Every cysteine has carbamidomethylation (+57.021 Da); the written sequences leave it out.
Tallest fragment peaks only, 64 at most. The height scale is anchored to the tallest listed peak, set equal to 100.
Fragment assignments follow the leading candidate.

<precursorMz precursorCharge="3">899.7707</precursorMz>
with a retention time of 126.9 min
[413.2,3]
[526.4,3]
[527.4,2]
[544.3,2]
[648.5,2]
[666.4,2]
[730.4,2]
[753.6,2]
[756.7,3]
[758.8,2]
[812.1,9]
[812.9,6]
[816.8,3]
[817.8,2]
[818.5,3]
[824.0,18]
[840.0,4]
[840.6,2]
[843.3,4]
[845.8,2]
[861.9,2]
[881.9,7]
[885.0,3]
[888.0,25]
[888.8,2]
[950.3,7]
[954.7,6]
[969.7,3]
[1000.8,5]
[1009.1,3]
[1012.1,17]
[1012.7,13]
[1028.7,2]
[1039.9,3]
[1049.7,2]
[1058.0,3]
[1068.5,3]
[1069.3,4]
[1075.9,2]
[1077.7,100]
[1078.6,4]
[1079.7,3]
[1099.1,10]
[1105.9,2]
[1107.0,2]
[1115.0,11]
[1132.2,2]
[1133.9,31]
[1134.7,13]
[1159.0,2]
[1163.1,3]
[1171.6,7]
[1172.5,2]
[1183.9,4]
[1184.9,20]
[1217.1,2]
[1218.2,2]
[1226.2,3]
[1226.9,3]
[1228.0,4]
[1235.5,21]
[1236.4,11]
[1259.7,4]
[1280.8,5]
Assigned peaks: y_6 = 730.4; y_18^2+ = 1012.1; y_19^2+ = 1077.7; y_20^2+ = 1133.9; y_21^2+ = 1184.9; y_22^2+ = 1235.5; y_22^3+ = 824.0; b_5 = 544.3; b_4-H2O = 413.2
Ranked matches:
1. DITTIMDNGEAYGYATDK(+8.01)IVEYAK(+8.01) (confidence 0.90)
Share of listed intensity explained: 46%

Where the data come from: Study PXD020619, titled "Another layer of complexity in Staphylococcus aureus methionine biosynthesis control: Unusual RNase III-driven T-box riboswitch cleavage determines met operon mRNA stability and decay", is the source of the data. Sample species: Staphylococcus aureus subsp. aureus str. Newman. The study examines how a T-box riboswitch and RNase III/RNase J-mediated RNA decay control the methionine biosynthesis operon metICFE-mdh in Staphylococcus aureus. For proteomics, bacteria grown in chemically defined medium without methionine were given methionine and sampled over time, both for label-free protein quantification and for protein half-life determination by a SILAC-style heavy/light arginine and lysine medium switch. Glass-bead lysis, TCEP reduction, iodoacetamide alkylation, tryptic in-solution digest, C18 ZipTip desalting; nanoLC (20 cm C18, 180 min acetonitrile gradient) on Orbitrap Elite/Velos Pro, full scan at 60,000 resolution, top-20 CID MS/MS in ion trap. Digestion of the proteins employed trypsin. Fragmentation by CID. Low-resolution MS/MS; allow 0.5 m/z on fragment masses.